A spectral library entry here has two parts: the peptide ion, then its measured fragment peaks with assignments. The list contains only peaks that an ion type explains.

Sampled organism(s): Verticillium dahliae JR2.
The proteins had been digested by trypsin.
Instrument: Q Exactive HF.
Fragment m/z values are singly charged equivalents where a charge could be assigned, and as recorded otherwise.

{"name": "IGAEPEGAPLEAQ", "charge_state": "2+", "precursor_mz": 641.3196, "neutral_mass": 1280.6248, "ions": [[147.077,100,"y1"],[130.050,65,"y1-NH3"],[218.114,50,"y2"],[340.187,43,"internal PLE"],[557.296,41,"y5"],[725.350,34,"b8"],[355.161,31,"internal GAEP"],[201.087,29,"y2-NH3"],[211.144,28,"internal PL"],[411.223,27,"internal APLE"],[183.149,21,"internal PL-CO"],[171.113,15,"b2"],[468.247,14,"b5"],[227.103,13,"internal EP"],[102.056,13,"Imm-E"],[242.150,13,"b3"],[284.124,12,"internal PEG"],[371.193,12,"b4"],[329.146,7,"y3-H2O"],[935.487,6,"b10"],[597.289,6,"b6"],[199.107,6,"internal EP-CO"],[1064.532,5,"b11"],[707.338,4,"b8-H2O"],[565.298,4,"internal PEGAPL"],[539.285,4,"y5-H2O"],[101.072,4,"Imm-Q"],[129.065,4,"y1-H2O"],[258.108,4,"internal GAE"],[654.314,4,"b7"],[226.119,4,"internal GAP"],[440.251,3,"a5"],[347.157,3,"y3"]]}
Conf.: confident

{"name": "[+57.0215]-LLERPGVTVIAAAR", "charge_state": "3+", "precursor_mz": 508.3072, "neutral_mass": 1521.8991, "ions": [[143.118,100,"a1"],[86.097,67,"Imm-L/I"],[501.315,45,"y5"],[388.231,42,"y4"],[256.202,29,"a2"],[72.081,27,"Imm-V"],[175.119,25,"y1"],[676.906,17,"y13^2"],[620.362,16,"y12^2"],[954.573,14,"y10"],[600.380,12,"y6"],[74.061,10,"Imm-T"],[317.194,10,"y3"],[157.134,9,"internal IA-CO"],[923.533,8,"b8"],[158.093,7,"y1-NH3"],[143.082,6,"internal AA"],[84.045,6,"Imm-E-H2O"],[185.129,6,"internal IA"],[115.087,4,"internal AA-CO"],[155.082,4,"internal PG"],[300.166,4,"y3-NH3"],[701.428,3,"y7"],[229.129,3,"y2-NH3"],[555.839,3,"y11^2"]]}
Conf.: fairly confident

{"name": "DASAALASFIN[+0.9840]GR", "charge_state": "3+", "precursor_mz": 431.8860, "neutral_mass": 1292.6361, "ions": [[232.141,100,"y2"],[120.081,82,"Imm-F"],[347.168,82,"y3"],[460.252,61,"y4"],[159.077,59,"a2"],[694.354,24,"y6"],[175.119,20,"y1"],[230.114,19,"internal ASA"],[416.178,18,"b5"],[187.071,18,"b2"],[327.130,16,"b4-H2O"],[765.392,16,"y7"],[256.094,13,"b3-H2O"],[398.167,11,"b5-H2O"],[330.142,11,"y3-NH3"],[185.129,10,"internal AL"],[345.141,10,"b4"],[607.320,9,"y5"],[158.093,9,"y1-NH3"],[157.134,8,"internal AL-CO"],[212.104,7,"internal ASA-H2O"],[511.256,6,"b6-H2O"],[256.166,6,"internal AAL"],[747.381,4,"y7-H2O"],[215.113,3,"y2-NH3"],[343.197,3,"internal SAAL"],[274.104,3,"b3"],[529.262,3,"b6"],[229.119,2,"internal IN[+0.9840]"]]}
Conf.: confident